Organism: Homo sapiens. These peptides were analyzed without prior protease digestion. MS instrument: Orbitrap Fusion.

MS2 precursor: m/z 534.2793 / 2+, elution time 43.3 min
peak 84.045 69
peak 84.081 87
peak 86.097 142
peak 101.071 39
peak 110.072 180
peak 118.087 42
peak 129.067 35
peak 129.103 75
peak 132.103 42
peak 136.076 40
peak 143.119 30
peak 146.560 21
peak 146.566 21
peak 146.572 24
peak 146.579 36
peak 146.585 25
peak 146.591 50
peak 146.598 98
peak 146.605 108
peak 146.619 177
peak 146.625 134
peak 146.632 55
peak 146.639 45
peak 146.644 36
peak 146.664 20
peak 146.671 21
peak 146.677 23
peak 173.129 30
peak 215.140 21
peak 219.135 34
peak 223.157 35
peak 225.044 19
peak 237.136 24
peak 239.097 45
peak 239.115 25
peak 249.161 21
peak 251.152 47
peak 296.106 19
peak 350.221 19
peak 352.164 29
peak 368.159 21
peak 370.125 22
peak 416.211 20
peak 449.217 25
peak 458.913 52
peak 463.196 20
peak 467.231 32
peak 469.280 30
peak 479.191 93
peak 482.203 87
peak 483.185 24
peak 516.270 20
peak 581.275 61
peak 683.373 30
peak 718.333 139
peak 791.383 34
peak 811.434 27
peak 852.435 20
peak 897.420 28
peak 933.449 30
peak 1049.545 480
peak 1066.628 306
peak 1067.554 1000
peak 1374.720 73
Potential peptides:
1) QQQDVHLTV (prob. 0.99)
Cleavages seen: 5 of 8 | Protein: E3 ubiquitin-protein ligase TM129 (TMEM129, A0AVI4) | Organism: Homo sapiens
Fragment ions:
peak 84.045 69 <imm Q-NH3>
peak 84.081 87 <?>
peak 86.097 142 <imm L/I>
peak 101.071 39 <a1>
peak 110.072 180 <imm H>
peak 118.087 42 <y1>
peak 129.067 35 <?>
peak 129.103 75 <?>
peak 132.103 42 <?>
peak 136.076 40 <?>
peak 143.119 30 <?>
peak 146.560 21 <?>
peak 146.566 21 <?>
peak 146.572 24 <?>
peak 146.579 36 <?>
peak 146.585 25 <?>
peak 146.591 50 <?>
peak 146.598 98 <?>
peak 146.605 108 <?>
peak 146.619 177 <?>
peak 146.625 134 <?>
peak 146.632 55 <?>
peak 146.639 45 <?>
peak 146.644 36 <?>
peak 146.664 20 <?>
peak 146.671 21 <?>
peak 146.677 23 <?>
peak 173.129 30 <?>
peak 215.140 21 <?>
peak 219.135 34 <y2>
peak 223.157 35 <?>
peak 225.044 19 <?>
peak 237.136 24 <?>
peak 239.097 45 <?>
peak 239.115 25 <b2-H2O>
peak 249.161 21 <?>
peak 251.152 47 <?>
peak 296.106 19 <?>
peak 350.221 19 <internal-VHL>
peak 352.164 29 <internal-DVH>
peak 368.159 21 <b3-NH3>
peak 370.125 22 <?>
peak 416.211 20 <b7-H2O(2+)>
peak 449.217 25 <?>
peak 458.913 52 <?>
peak 463.196 20 <?>
peak 467.231 32 <b8-NH3(2+)>
peak 469.280 30 <y4>
peak 479.191 93 <?>
peak 482.203 87 <b4-H2O>
peak 483.185 24 <b4-NH3>
peak 516.270 20 <?>
peak 581.275 61 <b5-H2O>
peak 683.373 30 <y6>
peak 718.333 139 <b6-H2O>
peak 791.383 34 <?>
peak 811.434 27 <y7>
peak 852.435 20 <?>
peak 897.420 28 <?>
peak 933.449 30 <b8-NH3>
peak 1049.545 480 <?>
peak 1066.628 306 <?>
peak 1067.554 1000 <parent>
peak 1374.720 73 <?>